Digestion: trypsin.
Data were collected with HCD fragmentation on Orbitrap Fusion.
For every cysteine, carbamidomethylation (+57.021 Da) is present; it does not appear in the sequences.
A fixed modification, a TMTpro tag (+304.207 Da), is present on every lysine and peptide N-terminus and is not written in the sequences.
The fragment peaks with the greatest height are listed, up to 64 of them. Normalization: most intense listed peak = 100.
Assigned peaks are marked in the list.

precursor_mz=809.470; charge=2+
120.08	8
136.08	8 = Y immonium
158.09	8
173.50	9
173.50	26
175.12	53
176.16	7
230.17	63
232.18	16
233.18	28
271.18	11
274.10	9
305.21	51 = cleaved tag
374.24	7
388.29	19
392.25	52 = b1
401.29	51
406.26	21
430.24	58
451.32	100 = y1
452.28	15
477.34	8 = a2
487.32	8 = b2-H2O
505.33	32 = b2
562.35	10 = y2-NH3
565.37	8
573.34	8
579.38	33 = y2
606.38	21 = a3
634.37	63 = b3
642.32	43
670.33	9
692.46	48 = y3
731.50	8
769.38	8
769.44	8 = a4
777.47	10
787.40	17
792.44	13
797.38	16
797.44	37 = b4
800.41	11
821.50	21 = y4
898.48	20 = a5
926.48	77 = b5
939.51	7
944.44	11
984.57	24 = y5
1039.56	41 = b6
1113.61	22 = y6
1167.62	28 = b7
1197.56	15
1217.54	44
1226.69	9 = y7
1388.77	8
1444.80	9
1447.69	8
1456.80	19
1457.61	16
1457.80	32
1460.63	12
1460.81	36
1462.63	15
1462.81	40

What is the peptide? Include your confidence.
1. SLEYELQK (near certain, 99%)